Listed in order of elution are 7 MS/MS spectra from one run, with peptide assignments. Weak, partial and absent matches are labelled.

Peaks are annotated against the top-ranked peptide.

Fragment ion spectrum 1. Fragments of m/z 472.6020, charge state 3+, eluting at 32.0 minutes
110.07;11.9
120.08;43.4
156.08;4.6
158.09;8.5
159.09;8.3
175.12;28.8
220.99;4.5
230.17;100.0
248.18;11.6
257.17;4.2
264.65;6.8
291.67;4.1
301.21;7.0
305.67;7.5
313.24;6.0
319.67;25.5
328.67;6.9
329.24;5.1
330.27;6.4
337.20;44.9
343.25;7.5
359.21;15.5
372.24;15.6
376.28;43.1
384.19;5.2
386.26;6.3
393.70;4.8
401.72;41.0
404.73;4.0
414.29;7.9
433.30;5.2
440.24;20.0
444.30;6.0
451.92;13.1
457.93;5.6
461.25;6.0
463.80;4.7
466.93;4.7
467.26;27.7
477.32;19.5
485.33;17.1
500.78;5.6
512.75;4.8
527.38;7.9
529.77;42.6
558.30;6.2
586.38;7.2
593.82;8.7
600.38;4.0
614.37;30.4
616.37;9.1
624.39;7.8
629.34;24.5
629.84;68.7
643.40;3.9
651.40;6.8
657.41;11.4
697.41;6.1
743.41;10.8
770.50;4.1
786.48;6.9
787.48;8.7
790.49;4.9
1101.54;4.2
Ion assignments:
y1 +K[+229.1629]	376.28
y3 +FQ	651.40
y4++ +E[+21.9819]	401.72
y7++ +AIE	558.30
b1 +[+229.1629]-A	301.21
b2 +A	372.24
b3 +I	485.33
b4 +E	614.37
a4	586.38
precursor-NH3+++	466.93
imm(F)	120.08
tag ion	230.17
Potential peptides: {"[+229.1629]-AAIEEFQK[+229.1629] and a sodium ion in place of a proton (+21.982 Da), position not fixed by the fragments": 0.90}
Protein match: ATP synthase subunit alpha (atpA, A0A6P1ZNI9)

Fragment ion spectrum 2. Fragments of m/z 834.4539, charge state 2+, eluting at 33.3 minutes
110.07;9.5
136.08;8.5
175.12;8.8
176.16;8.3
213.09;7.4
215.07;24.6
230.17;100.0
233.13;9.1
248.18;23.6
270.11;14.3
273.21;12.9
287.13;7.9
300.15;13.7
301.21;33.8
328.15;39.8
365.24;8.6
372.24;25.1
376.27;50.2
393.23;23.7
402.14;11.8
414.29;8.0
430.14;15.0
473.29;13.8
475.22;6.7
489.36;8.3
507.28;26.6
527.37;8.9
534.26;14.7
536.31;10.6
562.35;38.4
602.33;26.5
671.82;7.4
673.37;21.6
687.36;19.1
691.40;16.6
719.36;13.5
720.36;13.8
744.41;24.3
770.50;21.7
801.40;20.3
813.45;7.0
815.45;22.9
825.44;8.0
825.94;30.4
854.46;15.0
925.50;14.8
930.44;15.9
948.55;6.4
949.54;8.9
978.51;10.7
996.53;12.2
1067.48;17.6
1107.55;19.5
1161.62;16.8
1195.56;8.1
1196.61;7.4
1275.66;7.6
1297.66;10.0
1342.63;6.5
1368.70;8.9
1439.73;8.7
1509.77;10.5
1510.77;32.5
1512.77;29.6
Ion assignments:
y1 +K[+229.1629]	376.27
y2 +C[+57.0215]	536.31
b1 +[+229.1629]-Y	393.23
b2 +N	507.28
b4 +PD	719.36
b5-NH3	801.40
b6-NH3	930.44
a1	365.24
imm(Y)	136.08
tag ion	230.17
b4 M+1	720.36
Potential peptides: {"[+229.1629]-YNPDVEALC[+57.0215]K[+229.1629] via the M+1 peak": 0.99}
Modified residues: a TMT 6/10/11-plex tag on the N-terminus, carbamidomethylation on C9 and a TMT 6/10/11-plex tag on K10
Elemental formula: C68[13C]8H121N15[15N]2O22S
Calculated mass: 1665.8802 Da
Bonds covered: 5 of 9
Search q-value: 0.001

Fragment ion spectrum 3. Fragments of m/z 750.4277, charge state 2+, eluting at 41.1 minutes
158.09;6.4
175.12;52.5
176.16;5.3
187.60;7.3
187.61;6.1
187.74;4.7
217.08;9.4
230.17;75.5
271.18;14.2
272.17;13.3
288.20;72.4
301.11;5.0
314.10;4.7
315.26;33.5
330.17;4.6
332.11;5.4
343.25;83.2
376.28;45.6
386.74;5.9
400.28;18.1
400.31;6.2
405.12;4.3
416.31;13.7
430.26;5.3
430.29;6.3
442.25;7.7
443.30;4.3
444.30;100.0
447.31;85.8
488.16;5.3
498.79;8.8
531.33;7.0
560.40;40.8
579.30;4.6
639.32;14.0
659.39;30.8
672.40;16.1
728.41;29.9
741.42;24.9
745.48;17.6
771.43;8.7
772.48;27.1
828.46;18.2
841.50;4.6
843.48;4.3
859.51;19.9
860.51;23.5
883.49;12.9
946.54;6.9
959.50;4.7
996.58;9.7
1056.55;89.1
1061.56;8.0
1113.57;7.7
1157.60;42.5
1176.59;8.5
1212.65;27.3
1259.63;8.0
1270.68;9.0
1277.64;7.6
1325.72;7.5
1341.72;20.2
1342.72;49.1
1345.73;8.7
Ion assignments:
y1 +R	175.12
y2 +L	288.20
y7	771.43
y8 +G	828.46
y9 +M	959.50
y10 +P	1056.55
y11 +T	1157.60
y11++	579.30
b1 +[+229.1629]-L	343.25
b2 +T	444.30
b4 +PM	672.40
b7 +GPG	883.49
b8 +I	996.58
b10 +SE	1212.65
y1-NH3	158.09
y2-NH3	271.18
a1	315.26
a2	416.31
precursor-H2O++	741.42
SE internal	217.08
ISE internal	330.17
tag ion	230.17
Potential peptides: {"[+229.1629]-LTPMGPGISELR": 0.99}
Modified residues: a TMT 6/10/11-plex tag on the N-terminus
Elemental formula: C63[13C]4H115N16[15N]O19S
Calculated mass: 1498.8380 Da
Error: +1.9 ppm
Bonds covered: 9 of 11
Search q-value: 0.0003
Protein match: OmpA-like domain-containing protein (DQK91_12675, A0A6P1ZG84)

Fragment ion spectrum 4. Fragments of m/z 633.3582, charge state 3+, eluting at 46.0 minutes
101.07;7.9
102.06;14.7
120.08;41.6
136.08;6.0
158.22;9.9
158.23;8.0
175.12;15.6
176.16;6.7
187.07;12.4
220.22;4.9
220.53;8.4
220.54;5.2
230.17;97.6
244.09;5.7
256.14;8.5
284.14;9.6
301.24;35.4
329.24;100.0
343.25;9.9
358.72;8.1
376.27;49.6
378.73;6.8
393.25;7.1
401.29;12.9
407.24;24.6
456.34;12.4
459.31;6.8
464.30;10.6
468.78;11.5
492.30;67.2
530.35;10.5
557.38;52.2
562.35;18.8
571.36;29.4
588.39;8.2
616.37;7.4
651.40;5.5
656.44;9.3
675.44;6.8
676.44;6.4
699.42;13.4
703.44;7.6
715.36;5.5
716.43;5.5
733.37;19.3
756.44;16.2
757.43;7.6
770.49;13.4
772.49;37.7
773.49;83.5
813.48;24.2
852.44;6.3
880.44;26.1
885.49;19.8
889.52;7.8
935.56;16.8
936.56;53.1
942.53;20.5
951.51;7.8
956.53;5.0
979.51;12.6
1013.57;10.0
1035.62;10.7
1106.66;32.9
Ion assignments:
y1 +R	175.12
y3 +LL	401.29
y5 +GV	557.38
y6 +V	656.44
y7 +N	770.49
y9 +GD	942.53
y10 +A	1013.57
b1 +[+229.1629]-I	343.25
b2 +L	456.34
b3 +D	571.36
b4 +Q	699.42
b5 +G	756.44
b6 +Q[+0.9840]	885.49
b7 +A	956.53
imm(Q)	101.07
tag ion	230.17
Potential peptides: {"[+229.1629]-ILDQGQ[+0.9840]AGDNVGVLLR": 0.99}
Modified residues: a TMT 6/10/11-plex tag on the N-terminus and deamidation on Q6
Elemental formula: C79[13C]4H141N22[15N]O27
Calculated mass: 1897.0472 Da
Error: +2.9 ppm
Bonds covered: 12 of 15
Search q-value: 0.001

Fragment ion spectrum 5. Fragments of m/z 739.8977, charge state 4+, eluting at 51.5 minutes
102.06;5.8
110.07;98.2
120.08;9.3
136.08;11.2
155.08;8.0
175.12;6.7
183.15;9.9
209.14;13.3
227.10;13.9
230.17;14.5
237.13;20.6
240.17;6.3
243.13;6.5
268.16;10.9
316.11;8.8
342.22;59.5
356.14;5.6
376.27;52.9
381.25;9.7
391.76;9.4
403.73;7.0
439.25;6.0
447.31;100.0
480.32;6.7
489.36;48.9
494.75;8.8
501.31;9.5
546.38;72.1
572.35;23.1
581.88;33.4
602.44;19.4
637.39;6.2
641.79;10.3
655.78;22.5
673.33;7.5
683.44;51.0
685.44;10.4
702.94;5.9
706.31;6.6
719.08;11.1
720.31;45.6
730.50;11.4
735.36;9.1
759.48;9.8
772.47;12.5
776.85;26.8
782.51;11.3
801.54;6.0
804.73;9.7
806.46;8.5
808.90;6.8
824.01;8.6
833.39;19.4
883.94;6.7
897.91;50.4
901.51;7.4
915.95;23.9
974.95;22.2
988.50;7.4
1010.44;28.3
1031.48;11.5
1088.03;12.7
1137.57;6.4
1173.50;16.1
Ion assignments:
y1 +K[+229.1629]	376.27
y2 +A	447.31
y3 +V	546.38
y4 +H	683.44
y4++	342.22
y5 +V	782.51
y5++	391.76
y9++	581.88
y11++ +LE	702.94
y12++ +I	759.48
y13++ +E	824.01
b6	1010.44
b7 +Y	1173.50
b8++ +H	655.78
b9++ +E	720.31
b10++ +I	776.85
b11++ +L	833.39
b12++ +E	897.91
b14++ +PG	974.95
b15++ +I	1031.48
b16++ +L	1088.03
b17++ +V	1137.57
y10-H2O++	637.39
PG internal	155.08
VH-CO internal	209.14
EP internal	227.10
VH internal	237.13
EI internal	243.13
PGI internal	268.16
PGIL internal	381.25
PGILV internal	480.32
imm(E)	102.06
imm(H)	110.07
imm(F)	120.08
imm(Y)	136.08
tag ion	230.17
Potential peptides: {"[+229.1629]-NFGEW[+31.9898]DYHEILEPGILVHVAK[+229.1629]": 0.80, "anything else": 0.20}

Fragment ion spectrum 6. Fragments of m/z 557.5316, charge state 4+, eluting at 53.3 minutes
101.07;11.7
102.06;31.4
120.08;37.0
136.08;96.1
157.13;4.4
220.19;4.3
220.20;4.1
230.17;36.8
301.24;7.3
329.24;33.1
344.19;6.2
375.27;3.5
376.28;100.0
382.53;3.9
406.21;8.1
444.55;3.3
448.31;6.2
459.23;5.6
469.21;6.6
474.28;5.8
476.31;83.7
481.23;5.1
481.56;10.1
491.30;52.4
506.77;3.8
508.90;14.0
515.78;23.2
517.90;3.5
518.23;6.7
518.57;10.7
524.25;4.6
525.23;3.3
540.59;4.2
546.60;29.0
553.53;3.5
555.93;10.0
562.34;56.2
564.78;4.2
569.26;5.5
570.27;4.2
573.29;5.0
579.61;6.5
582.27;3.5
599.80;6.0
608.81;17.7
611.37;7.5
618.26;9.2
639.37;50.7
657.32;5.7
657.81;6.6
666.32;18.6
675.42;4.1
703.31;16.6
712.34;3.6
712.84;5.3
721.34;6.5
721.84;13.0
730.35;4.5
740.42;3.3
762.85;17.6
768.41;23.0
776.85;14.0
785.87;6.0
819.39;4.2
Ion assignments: none
Potential peptides: not identified

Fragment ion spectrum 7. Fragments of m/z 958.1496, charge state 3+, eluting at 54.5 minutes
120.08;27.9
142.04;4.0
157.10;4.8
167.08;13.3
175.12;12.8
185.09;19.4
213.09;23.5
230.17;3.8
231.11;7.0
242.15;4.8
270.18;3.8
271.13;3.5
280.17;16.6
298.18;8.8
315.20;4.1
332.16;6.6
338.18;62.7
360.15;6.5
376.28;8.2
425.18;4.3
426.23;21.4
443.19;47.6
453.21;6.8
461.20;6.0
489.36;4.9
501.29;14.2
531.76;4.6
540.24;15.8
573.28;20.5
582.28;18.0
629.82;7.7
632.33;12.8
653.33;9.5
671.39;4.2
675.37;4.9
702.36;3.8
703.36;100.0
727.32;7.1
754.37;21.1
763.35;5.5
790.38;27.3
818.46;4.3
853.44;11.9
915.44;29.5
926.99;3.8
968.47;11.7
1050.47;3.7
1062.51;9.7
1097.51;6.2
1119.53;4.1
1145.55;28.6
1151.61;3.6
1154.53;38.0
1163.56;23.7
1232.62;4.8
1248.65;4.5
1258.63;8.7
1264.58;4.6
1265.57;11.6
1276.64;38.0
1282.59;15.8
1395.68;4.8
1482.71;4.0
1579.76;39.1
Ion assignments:
y1 +R	175.12
y2 +Y	338.18
y3 +D	453.21
y4 +S	540.24
y5 +L	653.33
y6 +T	754.37
y7 +V	853.44
y8 +D	968.47
y9 +E	1097.51
y10 +G	1154.53
y11 +Q	1282.59
y12 +I	1395.68
y13 +S	1482.71
b3 +[+229.1629]-VGD	501.29
b4 +M	632.33
b5 +A	703.36
b7 +PD	915.44
b8 +F	1062.51
b9 +T	1163.56
b10 +L	1276.64
y11-H2O	1264.58
y11-NH3	1265.57
b9-H2O	1145.55
b10-H2O	1258.63
a5	675.37
a10	1248.65
PD-CO internal	185.09
PD internal	213.09
IQ internal	242.15
PDF internal	360.15
PDFT internal	461.20
imm(F)	120.08
tag ion	230.17
Potential peptides: {"[+229.1629]-VGDMAPDFTLP[+15.9949]SIQGEDVTLSDYR via the M+1 peak": 0.90}
Modified residues: a TMT 6/10/11-plex tag on the N-terminus and oxidation on P11
Elemental formula: C122[13C]4H196N29[15N]O44S
Calculated mass: 2870.3847 Da
Bonds covered: 20 of 23

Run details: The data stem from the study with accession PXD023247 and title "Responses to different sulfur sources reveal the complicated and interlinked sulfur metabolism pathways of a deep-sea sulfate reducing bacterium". The sample material stems from Oceanidesulfovibrio marinus. The sample: run type: fraction series; strain: CS1; material: cells. The proteins were cleaved with trypsin. Recorded with HCD fragmentation (instrument: Q Exactive Plus).